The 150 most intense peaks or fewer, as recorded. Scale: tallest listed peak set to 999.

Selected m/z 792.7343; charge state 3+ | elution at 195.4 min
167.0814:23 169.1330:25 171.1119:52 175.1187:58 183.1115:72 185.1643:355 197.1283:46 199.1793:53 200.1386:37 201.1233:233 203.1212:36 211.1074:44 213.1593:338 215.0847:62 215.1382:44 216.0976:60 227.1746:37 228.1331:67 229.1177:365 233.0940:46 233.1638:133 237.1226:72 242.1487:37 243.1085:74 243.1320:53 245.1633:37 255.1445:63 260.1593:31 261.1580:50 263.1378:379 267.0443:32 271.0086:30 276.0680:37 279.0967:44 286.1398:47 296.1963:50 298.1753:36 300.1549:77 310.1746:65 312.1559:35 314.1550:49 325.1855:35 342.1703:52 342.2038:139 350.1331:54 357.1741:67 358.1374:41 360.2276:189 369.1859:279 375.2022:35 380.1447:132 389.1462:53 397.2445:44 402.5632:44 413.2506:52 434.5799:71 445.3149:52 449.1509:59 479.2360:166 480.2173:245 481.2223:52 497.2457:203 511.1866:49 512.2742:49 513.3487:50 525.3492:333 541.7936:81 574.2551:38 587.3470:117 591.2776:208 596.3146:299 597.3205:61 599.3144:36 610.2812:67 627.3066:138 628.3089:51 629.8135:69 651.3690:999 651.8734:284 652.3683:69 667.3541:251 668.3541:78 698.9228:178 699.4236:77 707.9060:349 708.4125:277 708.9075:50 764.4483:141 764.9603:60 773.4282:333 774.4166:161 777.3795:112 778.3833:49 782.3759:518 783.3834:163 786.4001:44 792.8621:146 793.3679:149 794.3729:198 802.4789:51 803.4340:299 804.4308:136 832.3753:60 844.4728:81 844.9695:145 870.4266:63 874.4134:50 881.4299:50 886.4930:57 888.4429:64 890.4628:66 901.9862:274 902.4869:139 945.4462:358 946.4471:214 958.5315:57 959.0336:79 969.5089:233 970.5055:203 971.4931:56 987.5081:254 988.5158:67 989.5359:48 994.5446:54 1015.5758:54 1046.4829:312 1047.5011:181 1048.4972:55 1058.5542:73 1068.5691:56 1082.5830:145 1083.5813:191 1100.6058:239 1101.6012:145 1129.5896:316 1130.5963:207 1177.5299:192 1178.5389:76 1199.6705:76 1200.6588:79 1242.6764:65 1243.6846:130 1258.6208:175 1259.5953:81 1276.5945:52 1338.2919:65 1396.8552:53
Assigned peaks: y2 (255.1445) | y3 (369.1859) | y4 (497.2457) | y5 (596.3146) | y6 (667.3541) | y7 (782.3759) | y8 (945.4462) | y9 (1046.4829) | y10 (1177.5299) | y11 (1276.5945) | b2 (213.1593) | b3 (360.2276) | b5 (587.3470) | b7 (803.4340) | b9 (987.5081) | b10 (1100.6058) | b11 (1199.6705) | y4-H2O (479.2360) | y4-NH3 (480.2173) | y11-NH3 (1259.5953) | b7-NH3 (786.4001) | b9-H2O (969.5089) | b10-H2O (1082.5830) | b10-NH3 (1083.5813) | a2 (185.1643) | int. DAV (286.1398) | int. PSI (298.1753) | int. YDA (350.1331) | int. FLN (375.2022) | int. TYD (380.1447) | int. PSIV (397.2445) | int. MTYD (511.1866) | y4-NH3 M+1 (481.2223) | y5 M+1 (597.3205) | y6 M+1 (668.3541) | y7 M+1 (783.3834) | b7 M+1 (804.4308) | y8 M+1 (946.4471) | b9-H2O M+1 (970.5055) | b9 M+1 (988.5158) | b10 M+1 (1101.6012) | y10 M+1 (1178.5389)
Putative peptide: IVFLNTDPSIVMTYDAVQNVH (prob. 99%)
Theoretical neutral mass: 2375.1831 Da
Precursor mass error: -0.9 ppm
Cleavages seen: 15 of 20
Protein match: Anaphase-promoting complex subunit 1 (ANAPC1, Q9H1A4)
Neutral mass: 2375.181 Da

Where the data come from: The origin of the sample is Homo sapiens. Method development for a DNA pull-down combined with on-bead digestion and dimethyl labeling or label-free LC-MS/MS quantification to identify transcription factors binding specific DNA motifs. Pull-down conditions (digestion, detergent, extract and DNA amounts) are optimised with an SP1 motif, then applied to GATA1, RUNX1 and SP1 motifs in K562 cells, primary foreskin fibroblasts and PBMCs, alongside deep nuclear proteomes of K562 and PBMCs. Conditions of this sample: strain: K562; treatment: none (nuclear proteome); extract: nuclear extract, FASP digest; method: label-free, SAX fractionation; fraction: SAX pH 3. Precursor fragmentation: HCD.